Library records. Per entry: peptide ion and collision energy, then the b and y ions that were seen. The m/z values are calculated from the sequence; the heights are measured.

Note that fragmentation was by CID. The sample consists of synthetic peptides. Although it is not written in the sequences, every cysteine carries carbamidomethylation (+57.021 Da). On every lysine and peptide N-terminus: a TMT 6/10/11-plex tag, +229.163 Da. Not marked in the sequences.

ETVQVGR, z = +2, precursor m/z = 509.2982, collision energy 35
175.119	160	y1
232.140	40	y2
331.209	220	y3
359.213	300	b1
459.267	100	y4
460.260	240	b2
558.336	180	y5
559.329	430	b3
659.383	609	y6
687.387	999	b4
786.456	509	b5
843.477	490	b6

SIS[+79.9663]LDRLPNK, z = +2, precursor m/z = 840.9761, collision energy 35
317.202	60	b1
376.276	280	y1
428.782	110	y5++
430.286	80	b2
486.295	10	y6++
490.319	30	y2
491.252	40	b6++
542.837	60	y7++
547.794	40	b7++
587.371	549	y3
596.320	30	b8++
597.285	20	b3
626.337	40	y8++
653.342	110	b9++
682.879	30	y9++
700.456	350	y4
710.369	20	b4
825.396	549	b5
856.557	999	y5
971.584	120	y6
981.497	120	b6
1084.668	190	y7
1094.581	310	b7
1191.634	20	b8
1251.666	20	y8
1305.677	70	b9

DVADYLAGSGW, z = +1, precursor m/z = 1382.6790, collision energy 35
444.266	90	b2
515.303	120	b3
630.330	999	b4
793.393	500	b5
906.477	470	b6
977.514	400	b7
1034.536	140	b8
1121.568	130	b9
1178.589	60	b10

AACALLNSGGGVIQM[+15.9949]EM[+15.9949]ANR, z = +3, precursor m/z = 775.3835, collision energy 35
289.162	100	y2
301.207	366	b1
360.199	233	y3
372.244	67	b2
392.160	233	y6++
456.189	266	y7++
507.234	266	y4
512.731	300	y8++
532.275	133	b3
562.265	233	y9++
590.776	100	y10++
603.312	699	b4
619.287	399	y11++
636.277	399	y5
647.798	200	y12++
691.314	333	y13++
716.396	999	b5
748.335	733	y14++
783.312	266	y6
804.877	166	y15++
829.480	666	b6
861.419	166	y16++
896.938	33	y17++
911.371	799	y7
943.523	399	b7
976.953	100	y18++
1012.472	100	y19++
1024.455	699	y8
1030.555	166	b8
1087.577	133	b9
1123.523	67	y9
1144.598	67	b10
1180.545	33	y10
1201.620	133	b11
1237.566	67	y11
1294.588	67	y12
1300.688	166	b12
1381.620	33	y13
1413.772	166	b13
1541.831	300	b14

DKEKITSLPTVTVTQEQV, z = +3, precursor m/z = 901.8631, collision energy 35
345.197	85	b1
375.187	17	y3
416.252	34	b3++
503.246	17	y4
594.881	51	b4++
604.294	85	y5
651.423	51	b5++
702.455	68	b2
703.362	34	y6
745.463	119	b7++
802.005	999	b8++
804.410	68	y7
831.498	17	b3
850.532	51	b9++
937.046	51	y15++
950.590	779	b11++
1001.567	576	y16++
1050.648	915	b13++
1101.579	847	y10
1165.201	559	b15++
1180.196	85	y17++
1229.722	949	b16++
1293.751	17	b17++
1603.003	34	b8